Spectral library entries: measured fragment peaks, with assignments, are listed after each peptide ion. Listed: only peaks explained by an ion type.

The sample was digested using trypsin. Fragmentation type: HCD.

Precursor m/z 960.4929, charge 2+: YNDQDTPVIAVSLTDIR
136.076:100 [imm Y]
288.203:87 [y2]
175.119:53 [y1]
1183.705:41 [y11]
278.113:16 [b2]
874.500:16 [y8]
197.128:16 [int. PV]
244.093:15 [int. DQ]
169.134:15 [int. PV-CO]
987.583:14 [y9]
393.141:13 [b3]
215.139:13 [int. LT]
217.081:11 [int. DT]
201.123:11 [int. SL]
704.394:9 [y6]
187.107:8 [int. VS]
183.112:8 [int. SL-H2O]
158.092:8 [y1-NH3]
1284.749:7 [y12]
Reliability: near certain, 99%

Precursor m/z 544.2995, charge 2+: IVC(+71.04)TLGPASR
86.097:100 [imm L/I]
185.165:25 [a2]
175.119:15 [y1]
487.261:10 [y5]
875.440:10 [y8]
701.393:7 [y7]
213.159:6 [b2]
600.345:6 [y6]
430.240:4 [y4]
158.092:4 [y1-NH3]
112.087:3 [imm R-NH3]
215.138:3 [int. TL]
Reliability: very likely, 90%

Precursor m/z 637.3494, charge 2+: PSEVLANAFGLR
120.081:100 [imm F]
167.081:56 [b2-H2O]
175.119:54 [y1]
296.124:46 [b3-H2O]
157.097:44 [a2]
185.092:42 [b2]
314.135:41 [b3]
102.055:25 [imm E]
861.495:24 [y8]
217.082:23 [int. SE]
158.092:23 [y1-NH3]
748.413:22 [y7]
186.087:20 [int. AN]
316.151:15 [int. SEV]
257.124:14 [int. ANA]
201.124:14 [int. EV-CO]
112.087:13 [imm R-NH3]
213.159:11 [int. VL]
1176.634:11 [y11]
229.117:11 [int. EV]
185.165:10 [int. VL-CO]
677.374:10 [y6]
Reliability: near certain, 99%

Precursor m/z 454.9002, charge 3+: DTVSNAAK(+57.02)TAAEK
129.102:100 [y1-H2O]
102.055:62 [imm E]
189.087:59 [a2]
130.086:41 [y1-NH3]
147.113:31 [y1]
217.082:22 [b2]
199.072:16 [b2-H2O]
519.275:15 [y5]
273.120:14 [int. SNA]
775.423:13 [y7]
276.155:12 [y2]
258.144:12 [y2-H2O]
704.389:11 [y6]
Reliability: very likely, 90%